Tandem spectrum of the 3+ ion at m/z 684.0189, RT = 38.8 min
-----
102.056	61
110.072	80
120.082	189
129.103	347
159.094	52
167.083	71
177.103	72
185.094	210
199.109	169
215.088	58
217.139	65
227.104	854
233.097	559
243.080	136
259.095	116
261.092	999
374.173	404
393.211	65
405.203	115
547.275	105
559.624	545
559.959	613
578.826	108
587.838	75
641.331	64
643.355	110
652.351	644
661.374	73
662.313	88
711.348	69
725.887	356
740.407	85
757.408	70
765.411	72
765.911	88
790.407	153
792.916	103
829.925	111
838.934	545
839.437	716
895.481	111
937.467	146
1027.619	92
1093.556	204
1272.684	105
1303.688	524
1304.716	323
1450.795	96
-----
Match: EMIPEFPLGVFKDAAKEE
Est. probability: 99%
Other candidates: none
Calculated monoisotopic mass: 2049.0129 Da
Explained intensity: 78%
Cleavages seen: 9 of 17
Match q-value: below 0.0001
Precursor neutral mass: 2049.035 Da
Fragment ions: 102.056 a1; 120.082 imm. F; 199.109 int PE-CO; 227.104 int PE; 233.097 a2; 243.080 b2-H2O; 259.095 y2-H2O; 261.092 b2; 374.173 b3; 405.203 y3; 547.275 y5; 559.624 y15^3; 559.959 y15^3 M+1; 641.331 int PEFPLG; 643.355 y12-H2O^2; 652.351 y12^2; 725.887 y13^2; 790.407 y7; 829.925 y15-H2O^2; 838.934 y15^2; 839.437 y15^2 M+1; 895.481 y16^2; 937.467 y8; 1093.556 y10; 1303.688 y12

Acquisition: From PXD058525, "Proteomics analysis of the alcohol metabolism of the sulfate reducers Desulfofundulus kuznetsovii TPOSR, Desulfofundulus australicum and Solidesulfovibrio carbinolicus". Experimental condition: material: cells; genotype: wild type; treatment: electron donor: ethanol; dose: 20 mM; medium: sulfate basal medium with cobalt and vitamin B12; time: mid-exponential phase. Cleavage enzyme: trypsin. Instrument = Orbitrap Exploris 480; fragmentation = HCD.